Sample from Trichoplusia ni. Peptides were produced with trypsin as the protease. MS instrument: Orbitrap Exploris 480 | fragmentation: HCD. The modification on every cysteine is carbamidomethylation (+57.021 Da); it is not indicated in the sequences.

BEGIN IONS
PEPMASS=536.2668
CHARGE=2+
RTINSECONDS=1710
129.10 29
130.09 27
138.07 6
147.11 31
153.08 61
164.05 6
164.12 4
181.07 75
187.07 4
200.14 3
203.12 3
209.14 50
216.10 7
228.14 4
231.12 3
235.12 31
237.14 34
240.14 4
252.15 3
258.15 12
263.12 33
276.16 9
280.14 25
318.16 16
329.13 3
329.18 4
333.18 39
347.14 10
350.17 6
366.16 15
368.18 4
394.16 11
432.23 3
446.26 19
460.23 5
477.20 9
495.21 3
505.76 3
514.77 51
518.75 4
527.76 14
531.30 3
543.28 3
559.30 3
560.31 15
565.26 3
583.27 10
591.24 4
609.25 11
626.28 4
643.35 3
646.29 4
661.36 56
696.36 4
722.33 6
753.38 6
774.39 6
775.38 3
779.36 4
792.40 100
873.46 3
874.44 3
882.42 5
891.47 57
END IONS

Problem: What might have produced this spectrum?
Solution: [Carbamyl]-HVMTNLGEK
Match confidence: 85%

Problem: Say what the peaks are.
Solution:
mz,ion
129.10,y1-H2O
130.09,y1-NH3
147.11,y1
153.08,a1
181.07,b1
187.07,internal GE
200.14,internal NL-CO
203.12,internal VM-CO
216.10,internal TN
228.14,internal NL
231.12,internal VM
252.15,a2
258.15,y2-H2O
276.16,y2
280.14,b2
329.13,internal MTN-H2O
329.18,internal TNL
333.18,y3
347.14,internal MTN
446.26,y4
460.23,internal MTNL
527.76,precursor-NH3²⁺
543.28,y5-NH3
560.31,y5
609.25,b5-NH3
626.28,b5
643.35,y6-H2O
661.36,y6
722.33,b6-NH3
774.39,y7-H2O
779.36,b7-NH3
792.40,y7
873.46,y8-H2O
874.44,y8-NH3
891.47,y8

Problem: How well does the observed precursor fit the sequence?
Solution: Theory gives m/z 536.2662; the error is then +1.1 ppm.

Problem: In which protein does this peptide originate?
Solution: Calmodulin isoform X1 (LOC113505800, A0A7E5WVW2), residues 112 to 120.

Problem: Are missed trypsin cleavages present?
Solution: There are none.

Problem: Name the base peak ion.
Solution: m/z 792.40 = y7; the last 7 residues (MTNLGEK), charge 1+.